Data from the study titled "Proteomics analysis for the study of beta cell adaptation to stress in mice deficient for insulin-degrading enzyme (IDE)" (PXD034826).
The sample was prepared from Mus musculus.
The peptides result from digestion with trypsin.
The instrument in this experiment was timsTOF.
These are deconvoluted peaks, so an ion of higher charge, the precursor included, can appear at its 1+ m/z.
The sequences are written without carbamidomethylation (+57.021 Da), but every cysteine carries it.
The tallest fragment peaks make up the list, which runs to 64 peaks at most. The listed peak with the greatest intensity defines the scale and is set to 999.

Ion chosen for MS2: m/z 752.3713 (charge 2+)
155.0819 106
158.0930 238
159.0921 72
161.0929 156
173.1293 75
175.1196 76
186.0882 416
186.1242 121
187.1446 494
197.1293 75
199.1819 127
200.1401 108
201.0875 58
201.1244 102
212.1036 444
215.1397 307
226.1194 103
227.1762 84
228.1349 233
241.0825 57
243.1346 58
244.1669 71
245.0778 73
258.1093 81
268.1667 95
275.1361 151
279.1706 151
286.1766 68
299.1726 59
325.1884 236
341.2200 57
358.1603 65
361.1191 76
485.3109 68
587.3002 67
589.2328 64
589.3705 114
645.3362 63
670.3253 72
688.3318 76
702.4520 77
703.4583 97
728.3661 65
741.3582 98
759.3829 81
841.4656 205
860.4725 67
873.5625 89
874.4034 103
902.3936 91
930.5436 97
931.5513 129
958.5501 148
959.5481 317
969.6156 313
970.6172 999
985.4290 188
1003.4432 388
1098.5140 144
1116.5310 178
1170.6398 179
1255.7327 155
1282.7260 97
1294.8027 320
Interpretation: TIAECLADELINAA
Posterior probability: 0.99
Formula: C63H106N16O24S
Theoretical neutral mass: 1502.7287 Da
Precursor mass error: -0.4 ppm
Cleavages seen: 9 of 13
Measured neutral mass: 1502.728 Da
Peptide ends: one end was not made by the enzyme
What each peak is: 187.1446: a2 | 1003.4432: b9 | 215.1397: b2 | 985.4290: b9-H2O | 1116.5310: b10 | 161.0929: y2 | 275.1361: y3 | 1098.5140: b10-H2O | 874.4034: b8 | 741.3582: b7-H2O | 268.1667: b3-H2O | 258.1093: y3-NH3 | 759.3829: b7 | 688.3318: b6 | 361.1191: internal AEC | 197.1293: b2-H2O | 670.3253: b6-H2O | 286.1766: b3 | 358.1603: internal DEL | 299.1726: internal INA | 341.2200: internal LIN